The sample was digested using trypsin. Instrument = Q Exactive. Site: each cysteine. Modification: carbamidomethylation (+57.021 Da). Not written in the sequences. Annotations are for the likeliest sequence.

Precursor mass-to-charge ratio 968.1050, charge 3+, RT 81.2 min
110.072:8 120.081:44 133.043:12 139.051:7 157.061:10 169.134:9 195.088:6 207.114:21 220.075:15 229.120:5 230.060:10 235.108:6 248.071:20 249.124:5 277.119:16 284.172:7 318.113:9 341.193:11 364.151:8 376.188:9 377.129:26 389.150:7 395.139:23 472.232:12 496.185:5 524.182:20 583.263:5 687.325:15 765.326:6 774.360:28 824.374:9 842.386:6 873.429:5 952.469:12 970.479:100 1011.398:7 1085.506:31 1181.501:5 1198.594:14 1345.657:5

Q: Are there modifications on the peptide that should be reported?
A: No.

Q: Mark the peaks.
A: y2 +HK (284.172) | y3 +G (341.193) | y4 +M (472.232) | y6 +SQ (687.325) | y7 +S (774.360) | y8 +V (873.429) | y9 +P (970.479) | y10 +D (1085.506) | y11 +L (1198.594) | y12 +F (1345.657) | b2 +CS (248.071) | b3 +F (395.139) | b4 +E (524.182) | b7 +VAA (765.326) | b9 +MD (1011.398) | b11 +LG (1181.501) | y5-NH3 (583.263) | y9-H2O (952.469) | b2-H2O (230.060) | b3-H2O (377.129) | a1 (133.043) | a2 (220.075) | a4 (496.185) | int GH (195.088) | int SF-CO (207.114) | int EV (229.120) | int SF (235.108) | int TF (249.124) | int FE (277.119) | int AMD (318.113) | int SFE (364.151) | int FEV (376.188) | int AAMD (389.150) | imm H (110.072) | imm F (120.081)

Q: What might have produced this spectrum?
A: CSFEVAAMDLGMGSTFLDPVSSQMGHK (0.99)